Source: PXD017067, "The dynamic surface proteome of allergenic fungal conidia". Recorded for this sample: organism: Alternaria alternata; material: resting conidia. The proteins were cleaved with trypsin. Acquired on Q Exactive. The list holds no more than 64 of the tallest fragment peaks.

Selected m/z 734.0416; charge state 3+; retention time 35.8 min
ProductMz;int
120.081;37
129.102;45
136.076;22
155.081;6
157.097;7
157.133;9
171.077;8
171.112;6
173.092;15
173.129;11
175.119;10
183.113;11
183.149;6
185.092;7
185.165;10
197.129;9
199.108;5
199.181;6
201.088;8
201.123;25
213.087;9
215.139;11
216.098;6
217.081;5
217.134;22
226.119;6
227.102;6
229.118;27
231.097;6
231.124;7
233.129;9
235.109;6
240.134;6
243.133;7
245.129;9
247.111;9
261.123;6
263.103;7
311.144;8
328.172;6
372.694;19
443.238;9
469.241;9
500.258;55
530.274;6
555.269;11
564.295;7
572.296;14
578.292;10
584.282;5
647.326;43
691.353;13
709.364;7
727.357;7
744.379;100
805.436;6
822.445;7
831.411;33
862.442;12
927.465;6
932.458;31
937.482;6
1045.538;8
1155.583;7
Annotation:
173.092: y2
443.238: y5
500.258: y6
647.326: y7
744.379: y8
372.694: y8(2+)
831.411: y9
932.458: y10
1045.538: y11
229.118: b2
709.364: b6
822.445: b7
937.482: b8
469.241: b8(2+)
1155.583: b10
578.292: b10(2+)
155.081: y2-H2O
727.357: y8-NH3
691.353: b6-H2O
927.465: b18-H2O(2+)
201.123: a2
157.097: int(SP-CO)
185.092: int(SP)
197.129: int(LT-H2O)
215.139: int(LT)
216.098: int(SQ)
217.134: int(PF-CO)
235.109: int(DF-CO)
245.129: int(PF)
263.103: int(DF)
328.172: int(GGGR)
572.296: int(PFGGGR)
120.081: Imm-F
Top candidate: LDSQKHIDFALTSPFGGGRPG
Certainty: 0.99
Modified residues: none
Calculated mass: 2199.1073 Da
Explained intensity: 67%
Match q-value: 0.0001